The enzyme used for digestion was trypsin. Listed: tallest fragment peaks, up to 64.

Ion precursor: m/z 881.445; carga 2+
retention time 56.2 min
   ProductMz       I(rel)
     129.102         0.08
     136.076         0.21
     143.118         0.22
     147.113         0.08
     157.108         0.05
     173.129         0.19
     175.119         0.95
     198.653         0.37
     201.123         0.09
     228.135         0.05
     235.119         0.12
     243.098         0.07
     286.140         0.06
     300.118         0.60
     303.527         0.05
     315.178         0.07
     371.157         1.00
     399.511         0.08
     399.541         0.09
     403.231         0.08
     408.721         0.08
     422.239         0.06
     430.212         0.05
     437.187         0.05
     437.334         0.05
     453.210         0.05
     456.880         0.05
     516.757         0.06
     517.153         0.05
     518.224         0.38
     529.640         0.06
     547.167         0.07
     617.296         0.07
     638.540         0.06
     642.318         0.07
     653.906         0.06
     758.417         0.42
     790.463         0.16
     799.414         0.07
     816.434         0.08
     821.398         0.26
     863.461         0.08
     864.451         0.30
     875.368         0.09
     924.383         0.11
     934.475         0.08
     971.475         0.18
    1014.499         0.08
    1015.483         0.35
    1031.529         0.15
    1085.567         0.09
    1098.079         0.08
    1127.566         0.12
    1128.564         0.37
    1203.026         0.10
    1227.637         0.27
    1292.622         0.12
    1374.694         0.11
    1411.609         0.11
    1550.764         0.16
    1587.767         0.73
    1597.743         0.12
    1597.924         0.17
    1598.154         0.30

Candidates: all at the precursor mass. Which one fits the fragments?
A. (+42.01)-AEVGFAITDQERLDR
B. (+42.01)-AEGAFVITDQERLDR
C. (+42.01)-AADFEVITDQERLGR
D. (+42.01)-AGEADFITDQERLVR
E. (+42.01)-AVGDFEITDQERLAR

Candidate B, (+42.01)-AEGAFVITDQERLDR. Compare the matched b and y ions: 7 for A, 10 for B, 4 for C, 4 for D and 2 for E.

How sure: very strong
Peak assignments: y1 (175.12); y3 (403.23); y6 (816.43); y8(2+) (516.76); b2 (243.10); b3 (300.12); b4 (371.16); b5 (518.22); b6 (617.30); b14 (1587.77); y1-H2O (157.11); y6-NH3 (799.41); y8-H2O (1014.50); y8-NH3 (1015.48); y9-NH3 (1128.56); y10-NH3 (1227.64); y11-NH3 (1374.69)